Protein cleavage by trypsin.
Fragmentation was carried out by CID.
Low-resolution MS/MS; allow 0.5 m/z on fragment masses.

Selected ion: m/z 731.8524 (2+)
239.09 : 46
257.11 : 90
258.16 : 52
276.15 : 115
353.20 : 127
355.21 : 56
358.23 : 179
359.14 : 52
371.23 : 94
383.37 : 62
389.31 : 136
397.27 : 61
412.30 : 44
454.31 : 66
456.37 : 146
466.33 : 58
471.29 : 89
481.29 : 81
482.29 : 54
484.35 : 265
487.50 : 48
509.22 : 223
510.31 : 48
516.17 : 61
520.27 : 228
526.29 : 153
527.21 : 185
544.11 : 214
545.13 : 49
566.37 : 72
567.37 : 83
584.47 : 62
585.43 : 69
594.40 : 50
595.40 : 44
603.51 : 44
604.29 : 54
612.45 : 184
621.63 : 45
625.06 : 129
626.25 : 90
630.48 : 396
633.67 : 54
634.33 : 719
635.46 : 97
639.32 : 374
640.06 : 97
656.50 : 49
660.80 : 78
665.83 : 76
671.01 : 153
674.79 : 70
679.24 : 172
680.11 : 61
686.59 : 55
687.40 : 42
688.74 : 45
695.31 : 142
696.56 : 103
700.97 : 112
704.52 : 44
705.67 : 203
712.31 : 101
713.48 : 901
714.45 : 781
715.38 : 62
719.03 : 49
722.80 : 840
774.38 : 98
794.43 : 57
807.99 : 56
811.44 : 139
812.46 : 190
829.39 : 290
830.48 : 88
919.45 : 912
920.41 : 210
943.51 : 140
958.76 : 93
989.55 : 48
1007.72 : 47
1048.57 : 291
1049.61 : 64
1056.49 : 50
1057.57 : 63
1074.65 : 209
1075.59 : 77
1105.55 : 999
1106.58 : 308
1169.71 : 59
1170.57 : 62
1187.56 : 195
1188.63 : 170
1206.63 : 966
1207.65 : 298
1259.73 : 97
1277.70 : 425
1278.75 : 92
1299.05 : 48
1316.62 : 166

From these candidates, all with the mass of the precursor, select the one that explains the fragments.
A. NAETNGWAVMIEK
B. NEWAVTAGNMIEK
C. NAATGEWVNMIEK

NAATGEWVNMIEK (C). Matched ions (b and y): 10 for A, 12 for B and 20 for C.

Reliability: 99%
Interpreted peaks: {"239.09": "b3-H2O", "257.11": "b3", "276.15": "y2", "358.23": "b4", "359.14": "b4 isotope", "371.23": "y3-H2O", "389.31": "y3", "397.27": "b5-H2O", "520.27": "y4", "526.29": "b6-H2O", "527.21": "b6-NH3", "630.48": "y11-H2O++", "634.33": "y5", "635.46": "y5 isotope", "639.32": "y11++", "712.31": "b7-H2O", "722.80": "prec-H2O++", "811.44": "b8-H2O", "812.46": "b8-NH3", "829.39": "b8", "830.48": "b8 isotope", "919.45": "y7", "920.41": "y7 isotope", "943.51": "b9", "1048.57": "y8", "1049.61": "y8 isotope", "1056.49": "b10-H2O", "1105.55": "y9", "1106.58": "y9 isotope", "1170.57": "b11-NH3", "1187.56": "b11", "1206.63": "y10", "1207.65": "y10 isotope", "1277.70": "y11", "1278.75": "y11 isotope", "1316.62": "b12"}